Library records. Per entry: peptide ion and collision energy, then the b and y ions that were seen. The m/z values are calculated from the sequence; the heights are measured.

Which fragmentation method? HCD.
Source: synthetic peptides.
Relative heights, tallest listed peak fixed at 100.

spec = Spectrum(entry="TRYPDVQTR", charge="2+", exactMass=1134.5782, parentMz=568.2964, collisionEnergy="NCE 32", x=[633.299, 503.294, 715.373, 878.437, 175.119, 258.156, 732.367, 860.426, 421.219, 618.321, 358.190, 439.722, 517.773, 961.474, 518.272, 276.167, 366.687, 430.717, 481.241, 317.153], i=[100, 98, 67, 55, 25, 23, 20, 18, 10, 9, 9, 9, 9, 7, 3, 3, 2, 2, 1, 1], assignment=["b5", "y4", "y6", "y7", "y1", "b2", "b6", "b7", "b3", "y5", "y6^2", "y7^2", "y8^2", "b8", "b4", "y2", "b6^2", "b7^2", "b8^2", "b5^2"])

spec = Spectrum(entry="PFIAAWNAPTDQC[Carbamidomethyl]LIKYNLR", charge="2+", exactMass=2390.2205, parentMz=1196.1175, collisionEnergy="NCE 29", x=[1520.789, 1705.869, 500.287, 871.446, 1591.826, 358.213, 1207.662, 686.366, 245.128, 429.250, 693.404, 565.309, 1017.515, 1891.948, 946.478, 1074.057, 981.996, 800.409, 806.488, 402.246, 1184.573, 853.438, 1147.591, 175.119, 1962.985, 760.898, 1079.603, 1423.736, 796.417, 1322.688, 288.203, 1698.831], i=[100, 39, 34, 32, 28, 28, 27, 27, 27, 24, 22, 20, 19, 18, 17, 12, 12, 11, 10, 10, 9, 9, 8, 8, 8, 7, 7, 5, 5, 4, 4, 4], assignment=["y12", "y14", "b5", "b8", "y13", "b3", "y9", "b6", "b2", "b4", "y5", "y4", "y17^2", "y15", "y15^2", "y18^2", "y16^2", "b7", "y6", "y3", "b11", "y14^2", "y19^2", "y1", "y16", "y12^2", "y8", "y11", "y13^2", "y10", "y2", "b15"])

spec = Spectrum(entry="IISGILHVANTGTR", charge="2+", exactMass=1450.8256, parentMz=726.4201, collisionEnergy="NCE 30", x=[855.443, 613.336, 968.527, 1225.665, 718.384, 619.316, 371.229, 669.878, 484.313, 227.175, 734.456, 428.225, 484.767, 175.119, 569.820, 833.524, 548.279, 1138.633, 597.397, 1081.611, 904.561, 314.207, 276.167], i=[100, 96, 72, 70, 63, 61, 44, 34, 27, 23, 22, 22, 21, 19, 16, 15, 14, 13, 8, 3, 3, 3, 2], assignment=["y8", "y12^2", "y9", "y12", "y7", "y6", "b4", "y13^2", "b5", "b2", "b7", "y8^2", "y9^2", "y1", "y11^2", "b8", "y5", "y11", "b6", "y10", "b9", "b3", "y2"])

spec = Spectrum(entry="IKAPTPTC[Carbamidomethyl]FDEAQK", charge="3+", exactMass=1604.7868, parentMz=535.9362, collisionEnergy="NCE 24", x=[737.346, 548.242, 897.377, 682.811, 590.278, 449.192, 746.859, 355.216, 242.186, 511.324, 304.692, 346.208, 435.231, 475.251, 998.425, 709.424, 369.177, 869.455, 647.293, 147.113, 313.223, 1095.478, 598.766, 508.765, 275.171, 1196.525], i=[100, 91, 77, 63, 57, 40, 36, 33, 33, 32, 20, 19, 19, 19, 18, 16, 16, 15, 13, 12, 10, 10, 5, 5, 4, 3], assignment=["y6", "y9^2", "y7", "y12^2", "y5", "y7^2", "y13^2", "b7^2", "b2", "b5", "b6^2", "y3", "b8^2", "y4", "y8", "b7", "y6^2", "b8", "y11^2", "y1", "b3", "y9", "y10^2", "b9^2", "y2", "y10"])

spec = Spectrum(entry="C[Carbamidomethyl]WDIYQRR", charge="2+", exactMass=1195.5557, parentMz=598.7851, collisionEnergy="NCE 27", x=[368.217, 1022.451, 462.144, 175.119, 347.117, 735.426, 425.730, 518.770], i=[100, 20, 19, 16, 13, 8, 6, 6], assignment=["y5^2", "b7", "b3", "y1", "b2", "y5", "y6^2", "y7^2"])

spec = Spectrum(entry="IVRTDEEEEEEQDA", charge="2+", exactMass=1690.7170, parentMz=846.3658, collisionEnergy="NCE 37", x=[972.463, 1101.506, 585.336, 1230.548, 843.421, 714.378, 1359.591, 205.082, 369.261, 333.140, 213.160, 486.735, 470.309, 551.257, 422.214], i=[100, 94, 70, 69, 67, 37, 37, 28, 20, 12, 9, 8, 8, 5, 4], assignment=["b8", "b9", "b5", "b10", "b7", "b6", "b11", "y2", "b3", "y3", "b2", "b8^2", "b4", "b9^2", "b7^2"])

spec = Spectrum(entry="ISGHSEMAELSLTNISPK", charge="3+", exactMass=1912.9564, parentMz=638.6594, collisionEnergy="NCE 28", x=[942.399, 859.488, 659.372, 772.456, 331.198, 813.356, 244.166, 471.703, 558.325, 972.572, 742.319, 1055.483, 201.123, 571.761, 1142.515, 611.278, 528.245, 444.282, 147.113, 1101.615, 395.204, 407.182, 486.790, 678.827, 482.236, 386.732, 792.390, 330.190, 371.663], i=[100, 100, 91, 45, 33, 30, 30, 25, 25, 20, 18, 13, 13, 10, 8, 8, 8, 8, 6, 6, 5, 4, 4, 4, 3, 3, 3, 2, 1], assignment=["b9", "y8", "y6", "y7", "y3", "b8", "y2", "b9^2", "y5", "y9", "b7", "b10", "b2", "b11^2", "b11", "b6", "b10^2", "y4", "y1", "y10", "b4", "b8^2", "y9^2", "b13^2", "b5", "y7^2", "b15^2", "y6^2", "b7^2"])

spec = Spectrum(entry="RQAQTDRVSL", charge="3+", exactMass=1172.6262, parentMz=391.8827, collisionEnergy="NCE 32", x=[285.167, 690.378, 356.204, 428.723, 132.102, 589.330, 474.303, 484.263, 219.134, 700.337, 521.773, 478.257], i=[100, 80, 78, 48, 47, 44, 27, 25, 22, 13, 12, 7], assignment=["b2", "y6", "b3", "b7^2", "y1", "y5", "y4", "b4", "y2", "b6", "b9^2", "b8^2"])

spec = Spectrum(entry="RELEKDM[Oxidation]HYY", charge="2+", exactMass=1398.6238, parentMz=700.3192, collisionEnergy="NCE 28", x=[609.782, 528.251, 771.400, 629.239, 345.145, 1055.494, 482.203, 656.373, 918.435, 744.266, 872.361, 286.151, 399.235, 1114.487, 182.081, 1243.530], i=[100, 38, 20, 10, 9, 5, 4, 4, 4, 2, 2, 1, 1, 1, 1, 1], assignment=["b9^2", "b8^2", "b6", "y4", "y2", "b8", "y3", "b5", "b7", "y5", "y6", "b2", "b3", "y8", "y1", "y9"])

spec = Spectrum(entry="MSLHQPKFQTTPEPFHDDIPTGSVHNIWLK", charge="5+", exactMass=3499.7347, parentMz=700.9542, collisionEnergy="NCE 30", x=[626.346, 405.735, 597.281, 147.113, 659.339, 577.965, 810.462, 734.704, 712.998, 673.403, 763.377, 469.223, 650.329, 260.197, 750.693, 1251.684, 219.080, 694.334, 446.276, 797.915, 485.252, 866.444, 969.497, 636.314, 682.888, 768.387, 988.505, 1101.553, 885.438, 527.296, 466.240, 498.785, 1053.584, 599.805, 559.360, 822.429, 1125.536, 549.282, 626.988, 674.656, 802.069, 411.718, 455.269, 1154.632, 968.828, 811.903, 909.531, 740.401, 1068.994, 783.044, 996.562, 1019.163, 577.819, 532.279, 702.353, 509.254, 417.900], i=[100, 74, 65, 60, 59, 55, 48, 47, 41, 38, 36, 36, 32, 32, 29, 27, 25, 23, 22, 21, 20, 19, 17, 17, 16, 16, 15, 15, 15, 14, 14, 12, 12, 11, 11, 11, 10, 10, 9, 9, 9, 9, 8, 7, 6, 6, 6, 6, 5, 5, 5, 5, 5, 4, 3, 3, 2], assignment=["y11^2", "y6^2", "b5", "y1", "y17^3", "y15^3", "y6", "y19^3", "b18^3", "y5", "b13^2", "b4", "b11^2", "y2", "b19^3", "y11", "b2", "b6", "y3", "y14^2", "b8^2", "y15^2", "b8", "b16^3", "y12^2", "y20^3", "y17^2", "y19^2", "b15^2", "y9^2", "b12^3", "y8^2", "y9", "b10^2", "y4", "b7", "b19^2", "b9^2", "y16^3", "b17^3", "y21^3", "b7^2", "y7^2", "y10", "y25^3", "b14^2", "y7", "y13^2", "b18^2", "b20^3", "y8", "b27^3", "y10^2", "y14^3", "y18^3", "b13^3", "y11^3"])

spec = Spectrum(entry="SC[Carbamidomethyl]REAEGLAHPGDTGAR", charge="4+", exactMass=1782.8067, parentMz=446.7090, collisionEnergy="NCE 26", x=[673.326, 526.268, 337.167, 604.251, 566.266, 590.789, 512.922, 441.215, 576.274, 405.696, 404.225, 533.214, 302.629, 974.436, 267.110, 497.757, 367.150, 790.315, 733.293, 303.178, 626.307, 810.385, 519.252, 248.070, 556.251, 404.171, 175.119, 690.802, 881.422, 395.661, 202.589, 903.399, 332.174, 246.156, 202.616, 371.170, 452.203], i=[100, 94, 55, 33, 30, 29, 26, 24, 22, 19, 17, 15, 12, 12, 11, 10, 9, 8, 7, 7, 6, 6, 5, 5, 4, 4, 2, 2, 2, 2, 2, 1, 1, 1, 1, 1, 1], assignment=["y7", "y11^2", "y7^2", "b5", "y16^3", "y12^2", "y15^3", "y9^2", "y6", "y8^2", "y4", "b4", "b5^2", "b9", "b4^2", "y10^2", "b6^2", "b7", "b6", "y3", "y13^2", "y8", "y5", "b2", "b10^2", "b3", "y1", "b13^2", "y9", "b7^2", "b3^2", "b8", "y10^3", "y2", "y4^2", "b10^3", "b8^2"])